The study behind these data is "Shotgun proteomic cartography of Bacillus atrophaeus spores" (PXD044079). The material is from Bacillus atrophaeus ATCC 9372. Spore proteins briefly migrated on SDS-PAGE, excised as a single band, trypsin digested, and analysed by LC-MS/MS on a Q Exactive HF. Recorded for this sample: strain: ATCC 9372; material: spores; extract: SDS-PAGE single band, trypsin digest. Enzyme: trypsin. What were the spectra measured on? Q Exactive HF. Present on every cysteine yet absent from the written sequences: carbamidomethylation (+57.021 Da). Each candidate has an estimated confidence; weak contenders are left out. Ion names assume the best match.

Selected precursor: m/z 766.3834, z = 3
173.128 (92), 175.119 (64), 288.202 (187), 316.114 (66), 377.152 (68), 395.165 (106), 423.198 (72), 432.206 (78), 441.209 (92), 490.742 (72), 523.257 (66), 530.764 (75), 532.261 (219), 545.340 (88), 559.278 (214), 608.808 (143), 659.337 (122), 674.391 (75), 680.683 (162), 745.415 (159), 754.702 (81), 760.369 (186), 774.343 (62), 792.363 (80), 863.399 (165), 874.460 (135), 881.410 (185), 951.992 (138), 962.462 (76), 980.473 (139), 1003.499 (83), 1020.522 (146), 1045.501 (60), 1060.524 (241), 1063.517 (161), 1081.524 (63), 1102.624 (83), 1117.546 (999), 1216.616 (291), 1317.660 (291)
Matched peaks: y1 (175.12), y2 (288.20), y4 (545.34), y5 (674.39), y6 (745.42), y7 (874.46), y8 (1003.50), y9 (1060.52), y9++ (530.76), y10 (1117.55), y10++ (559.28), y11 (1216.62), y11++ (608.81), y12 (1317.66), y12++ (659.34), y19++ (951.99), y20++ (1020.52), y20+++ (680.68), b3 (395.17), b9 (881.41), b9++ (441.21), b10 (980.47), b10++ (490.74), b11 (1081.52), b3-H2O (377.15), b8-H2O (792.36), b9-H2O (863.40), b9-H2O++ (432.21), b10-H2O (962.46), b11-H2O (1063.52), b11-H2O++ (532.26), parent-H2O+++ (760.37), GEE internal (316.11)
Interpretation: EQHGGSITAVTVGGEEAEKELR 99%
Elemental formula: C95H157N29O37
Calculated mass: 2296.1295 Da
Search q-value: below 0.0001
From protein: Electron transfer flavoprotein subunit beta (BATR1942_12025, A0ABM5LZL8)
Taxon: Bacillus atrophaeus
Stretches of unproven order: E1-Q2, G4-A9, K19-E20